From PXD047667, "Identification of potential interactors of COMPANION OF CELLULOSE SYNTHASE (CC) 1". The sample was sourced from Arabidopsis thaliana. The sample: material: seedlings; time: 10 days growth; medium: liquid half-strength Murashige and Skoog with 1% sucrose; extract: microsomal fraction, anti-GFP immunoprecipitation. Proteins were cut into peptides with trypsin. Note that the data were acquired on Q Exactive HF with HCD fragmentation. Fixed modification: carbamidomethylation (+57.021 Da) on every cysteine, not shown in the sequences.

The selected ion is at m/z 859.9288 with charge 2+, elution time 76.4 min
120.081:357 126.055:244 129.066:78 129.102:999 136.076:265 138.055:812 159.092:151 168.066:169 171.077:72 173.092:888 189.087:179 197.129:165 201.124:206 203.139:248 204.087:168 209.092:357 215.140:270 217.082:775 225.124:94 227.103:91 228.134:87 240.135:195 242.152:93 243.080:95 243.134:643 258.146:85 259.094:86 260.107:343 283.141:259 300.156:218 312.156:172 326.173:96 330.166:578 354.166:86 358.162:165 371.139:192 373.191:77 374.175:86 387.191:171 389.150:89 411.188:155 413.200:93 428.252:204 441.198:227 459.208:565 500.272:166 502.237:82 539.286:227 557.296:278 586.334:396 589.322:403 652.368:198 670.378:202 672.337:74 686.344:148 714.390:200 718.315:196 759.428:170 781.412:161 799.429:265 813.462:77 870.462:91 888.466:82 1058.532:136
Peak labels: y2 203.14, y5 589.32, y7 759.43, y8 888.47, b2 217.08, b3 330.17, b4 459.21, b6 718.32, y8-18 870.46, y12-18^2+ 686.34, b3-18 312.16, b4-18 441.20, a2 189.09, internal-IEG 300.16, internal-DLE 358.16, internal-EMQ-18 371.14, internal-MQI 373.19, internal-LEM 374.18, internal-KEE 387.19, internal-EMQ 389.15, internal-EGLK 428.25, internal-LKEE 500.27, internal-LEMQ 502.24
What it could be:
* TDLEMQIEGLKEELA (0.99)
Elemental formula: C73H123N17O28S; Calculated mass: 1717.8444 Da; Share of listed intensity explained: 35%; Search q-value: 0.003; Species: Homo sapiens; Measured neutral mass: 1717.843 Da; Cleavage: one end was not made by the enzyme; Stretches of unproven order: T1-D2, M5-Q6, G9-L10, K11-E13, L14-A15